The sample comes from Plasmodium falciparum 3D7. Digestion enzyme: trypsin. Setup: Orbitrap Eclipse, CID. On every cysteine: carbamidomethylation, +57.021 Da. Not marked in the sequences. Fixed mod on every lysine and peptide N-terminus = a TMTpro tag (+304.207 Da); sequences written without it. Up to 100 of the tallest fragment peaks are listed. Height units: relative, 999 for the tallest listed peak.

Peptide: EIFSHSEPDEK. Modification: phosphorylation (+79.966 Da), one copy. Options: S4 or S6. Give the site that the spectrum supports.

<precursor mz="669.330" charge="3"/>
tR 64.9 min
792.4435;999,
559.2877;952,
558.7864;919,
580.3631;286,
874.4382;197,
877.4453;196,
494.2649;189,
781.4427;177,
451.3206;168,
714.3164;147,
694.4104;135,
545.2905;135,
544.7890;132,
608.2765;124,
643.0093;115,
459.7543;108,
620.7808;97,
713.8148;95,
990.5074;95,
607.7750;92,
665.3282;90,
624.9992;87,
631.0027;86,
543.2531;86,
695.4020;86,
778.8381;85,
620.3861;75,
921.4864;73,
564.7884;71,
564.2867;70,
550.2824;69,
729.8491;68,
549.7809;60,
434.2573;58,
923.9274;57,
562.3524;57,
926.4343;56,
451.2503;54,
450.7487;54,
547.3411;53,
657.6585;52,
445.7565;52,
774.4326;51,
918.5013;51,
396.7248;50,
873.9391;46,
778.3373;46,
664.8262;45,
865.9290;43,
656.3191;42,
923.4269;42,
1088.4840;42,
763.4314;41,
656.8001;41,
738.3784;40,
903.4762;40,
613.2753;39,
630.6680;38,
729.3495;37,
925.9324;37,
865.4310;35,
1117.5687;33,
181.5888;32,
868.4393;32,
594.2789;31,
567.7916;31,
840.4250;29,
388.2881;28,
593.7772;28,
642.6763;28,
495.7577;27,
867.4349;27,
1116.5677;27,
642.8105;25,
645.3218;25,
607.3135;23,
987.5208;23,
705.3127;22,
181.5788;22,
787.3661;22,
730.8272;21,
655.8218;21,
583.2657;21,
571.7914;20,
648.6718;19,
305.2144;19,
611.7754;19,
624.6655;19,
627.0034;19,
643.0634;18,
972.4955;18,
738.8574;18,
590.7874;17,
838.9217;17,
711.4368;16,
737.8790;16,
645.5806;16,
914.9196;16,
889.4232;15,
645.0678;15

The modification is assigned to S6: EIFSHS[+79.9663]EPDEK. Agreement with b5 2+ at 459.7543, b4 at 781.4427 and b5 at 918.5013 is found for S6 but not for S4.

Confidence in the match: almost certain
Ions assigned: y4 792.4435, b7-H3PO4 2+ isotope 559.2877, b7-H3PO4 2+ 558.7864, y2 580.3631, b6-H3PO4 2+ 494.2649, b4 781.4427, y1 451.3206, b9 2+ isotope 714.3164, b3 694.4104, b7 2+ isotope 608.2765, b5 2+ 459.7543, b9 2+ 713.8148, y6-H3PO4 990.5074, b7 2+ 607.7750, b6 2+ 543.2531, b10 2+ isotope 778.8381, y5 921.4864, y7-H3PO4 2+ isotope 564.7884, y7-H3PO4 2+ 564.2867, b1 434.2573, y2-H2O 562.3524, b5-H2O 2+ isotope 451.2503, b5-H2O 2+ 450.7487, b2 547.3411, y4-H2O 774.4326, b5 918.5013, y4 2+ 396.7248, b10 2+ 778.3373, b9-H3PO4 2+ 664.8262, y6 1088.4840, b4-H2O 763.4314, y5-H2O 903.4762, y7 2+ 613.2753, b10-H3PO4 2+ 729.3495, b7-H3PO4 isotope 1117.5687, y6-H3PO4 2+ 495.7577, b7-H3PO4 1116.5677, b8-H3PO4 2+ 607.3135, b6-H3PO4 987.5208, tag ion 305.2144, y10-H3PO4 2+ 737.8790